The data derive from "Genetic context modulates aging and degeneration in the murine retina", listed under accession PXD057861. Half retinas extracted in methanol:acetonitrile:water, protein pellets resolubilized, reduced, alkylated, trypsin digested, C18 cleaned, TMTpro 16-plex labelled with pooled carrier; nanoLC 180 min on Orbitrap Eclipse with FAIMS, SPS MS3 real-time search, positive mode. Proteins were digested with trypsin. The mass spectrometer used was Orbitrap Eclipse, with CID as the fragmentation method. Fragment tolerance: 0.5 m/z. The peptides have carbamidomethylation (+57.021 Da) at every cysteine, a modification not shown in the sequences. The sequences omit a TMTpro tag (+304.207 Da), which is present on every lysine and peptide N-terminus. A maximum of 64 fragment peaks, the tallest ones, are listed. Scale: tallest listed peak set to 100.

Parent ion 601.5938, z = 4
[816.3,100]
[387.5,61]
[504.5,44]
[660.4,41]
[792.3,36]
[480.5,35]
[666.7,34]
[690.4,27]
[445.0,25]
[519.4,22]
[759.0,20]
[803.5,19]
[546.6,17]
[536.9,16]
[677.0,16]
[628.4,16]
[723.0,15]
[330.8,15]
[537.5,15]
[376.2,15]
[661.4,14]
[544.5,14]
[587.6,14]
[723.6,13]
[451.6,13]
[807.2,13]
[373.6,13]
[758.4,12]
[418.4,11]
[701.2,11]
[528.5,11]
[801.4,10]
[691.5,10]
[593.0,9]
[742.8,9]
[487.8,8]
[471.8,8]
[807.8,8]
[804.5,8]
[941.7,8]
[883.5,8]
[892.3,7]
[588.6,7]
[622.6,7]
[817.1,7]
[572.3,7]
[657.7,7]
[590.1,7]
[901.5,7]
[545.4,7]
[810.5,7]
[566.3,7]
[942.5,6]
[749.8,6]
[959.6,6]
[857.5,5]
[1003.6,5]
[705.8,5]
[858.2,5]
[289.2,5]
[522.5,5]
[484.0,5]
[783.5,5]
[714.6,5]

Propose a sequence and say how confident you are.
LQNLDALTNLTVLSVQSNR (confidence 0.99)

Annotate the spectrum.
289.2 y2
376.2 y3
387.5 b4^2
418.4 b1
480.5 b6^2
504.5 y4
660.4 b3
661.4 b3 iso1
666.7 y12^2
690.4 y6
691.5 y6 iso1
701.2 b10^2
723.0 y13^2
758.4 y14^2
792.3 b12-18^2
801.4 b12^2
803.5 y7
804.5 y7 iso1
807.2 y15-18^2
816.3 y15^2
857.5 b13^2
959.6 b6
1003.6 y9

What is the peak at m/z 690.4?
m/z 690.4 = y6; the last 6 residues (SVQSNR), charge 1+.